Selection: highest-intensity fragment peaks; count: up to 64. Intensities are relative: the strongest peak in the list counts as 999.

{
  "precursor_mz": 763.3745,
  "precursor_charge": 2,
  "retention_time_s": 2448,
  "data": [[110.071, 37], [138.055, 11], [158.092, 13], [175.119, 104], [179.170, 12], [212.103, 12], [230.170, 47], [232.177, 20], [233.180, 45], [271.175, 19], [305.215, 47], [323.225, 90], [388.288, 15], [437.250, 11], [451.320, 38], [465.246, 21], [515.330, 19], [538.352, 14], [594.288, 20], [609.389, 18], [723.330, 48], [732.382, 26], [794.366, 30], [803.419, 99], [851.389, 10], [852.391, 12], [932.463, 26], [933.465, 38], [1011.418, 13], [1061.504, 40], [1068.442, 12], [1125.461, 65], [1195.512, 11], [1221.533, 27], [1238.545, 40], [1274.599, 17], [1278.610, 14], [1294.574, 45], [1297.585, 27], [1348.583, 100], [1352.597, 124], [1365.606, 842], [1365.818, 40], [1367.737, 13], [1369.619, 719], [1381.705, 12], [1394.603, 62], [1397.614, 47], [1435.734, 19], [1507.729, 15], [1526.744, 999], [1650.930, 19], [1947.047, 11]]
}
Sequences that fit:
- [TMTpro]-C[Carbamidomethyl]EEAGC[Carbamidomethyl]GGLLR, 90%
Modifications: a TMTpro tag on the N-terminus, carbamidomethylation on C1 and carbamidomethylation on C6 | Molecular formula: C55[13C]7H105N17[15N]2O21S2 | Precursor error: -0.3 ppm | Matched intensity: 16% | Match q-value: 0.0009 | Organism: Rattus norvegicus | Precursor neutral mass: 1524.734 Da
Assigned peaks: y1-NH3 at 158.092, y1 at 175.119, y2-NH3 at 271.175, tag ion at 305.215, a1 at 437.250, b1 at 465.246, y5 at 515.330, b2 at 594.288, b3 at 723.330, y7 at 732.382, b4 at 794.366, y8 at 803.419, b5 at 851.389, y9 at 932.463, b6 at 1011.418, y10 at 1061.504, b7 at 1068.442, b8 at 1125.461, b9 at 1238.545

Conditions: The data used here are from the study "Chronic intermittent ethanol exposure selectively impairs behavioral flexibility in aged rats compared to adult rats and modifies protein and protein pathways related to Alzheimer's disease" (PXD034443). Taxon: Rattus norvegicus. The sample: material: hippocampus; time: aged (70 weeks old at start); tmt mix: ethanol gavage and water gavage rats; fraction: 15. Digested with trypsin. Source instrument: Q Exactive HF.